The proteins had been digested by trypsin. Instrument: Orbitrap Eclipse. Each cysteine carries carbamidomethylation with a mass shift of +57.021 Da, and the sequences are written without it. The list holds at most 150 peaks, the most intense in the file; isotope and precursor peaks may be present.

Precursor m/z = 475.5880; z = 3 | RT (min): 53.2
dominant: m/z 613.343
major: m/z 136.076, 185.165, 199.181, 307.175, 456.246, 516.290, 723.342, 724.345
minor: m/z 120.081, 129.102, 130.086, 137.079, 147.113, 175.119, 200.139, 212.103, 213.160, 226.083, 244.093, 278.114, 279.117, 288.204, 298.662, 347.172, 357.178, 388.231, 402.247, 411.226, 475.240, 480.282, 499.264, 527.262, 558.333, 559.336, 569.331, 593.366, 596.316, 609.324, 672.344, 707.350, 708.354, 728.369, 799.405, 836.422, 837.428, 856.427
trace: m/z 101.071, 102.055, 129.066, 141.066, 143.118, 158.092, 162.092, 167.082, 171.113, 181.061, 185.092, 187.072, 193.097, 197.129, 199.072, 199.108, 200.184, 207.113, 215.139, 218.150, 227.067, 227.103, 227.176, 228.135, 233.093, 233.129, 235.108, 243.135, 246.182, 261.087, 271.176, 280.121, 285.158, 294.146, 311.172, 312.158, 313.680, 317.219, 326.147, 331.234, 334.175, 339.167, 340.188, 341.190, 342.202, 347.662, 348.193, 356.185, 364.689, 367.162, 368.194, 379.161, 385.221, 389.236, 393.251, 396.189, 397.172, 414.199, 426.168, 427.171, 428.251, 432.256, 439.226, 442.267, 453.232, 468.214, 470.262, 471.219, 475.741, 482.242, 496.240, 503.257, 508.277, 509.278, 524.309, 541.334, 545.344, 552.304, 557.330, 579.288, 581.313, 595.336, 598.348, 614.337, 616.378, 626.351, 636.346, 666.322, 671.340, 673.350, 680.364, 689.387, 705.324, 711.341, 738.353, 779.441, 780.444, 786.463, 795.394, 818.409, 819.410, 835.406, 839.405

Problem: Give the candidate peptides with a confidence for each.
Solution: VLENLGADPNNIR, probability 0.99

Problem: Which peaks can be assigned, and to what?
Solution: 101.071 internal GA-CO, 102.055 Imm-E, 129.066 internal GA, 143.118 internal LG-CO, 158.092 y1-NH3, 171.113 internal LG, 175.119 y1, 185.165 a2, 187.072 internal AD, 200.139 internal NL-CO, 212.103 internal PN, 213.160 b2, 215.139 internal LE-CO, 226.083 internal EN-H2O, 228.135 internal NL, 243.135 internal LE, 244.093 internal EN, 271.176 y2-NH3, 285.158 internal NLG, 288.204 y2, 298.662 y5-NH3²⁺, 307.175 y5²⁺, 326.147 internal PNN, 339.167 internal LEN-H2O, 342.202 b3, 357.178 internal LEN, 364.689 y6²⁺, 385.221 y3-NH3, 402.247 y3, 414.199 internal ENLG, 428.251 a4, 456.246 b4, 470.262 internal LENL, 499.264 y4-NH3, 516.290 y4, 541.334 a5, 552.304 b5-NH3, 569.331 b5, 596.316 y5-NH3, 609.324 b6-NH3, 613.343 y5, 626.351 b6, 680.364 b7-NH3, 711.341 y6-NH3, 728.369 y6, 795.394 b8-NH3, 799.405 y7, 839.405 y8-NH3, 856.427 y8
Likely interfering peptide: GGYYDFVK/2 at m/z 474.73, with 147.113 y1, 246.182 y2, 278.114 b3, 393.251 y3, 508.277 y4, 671.340 y5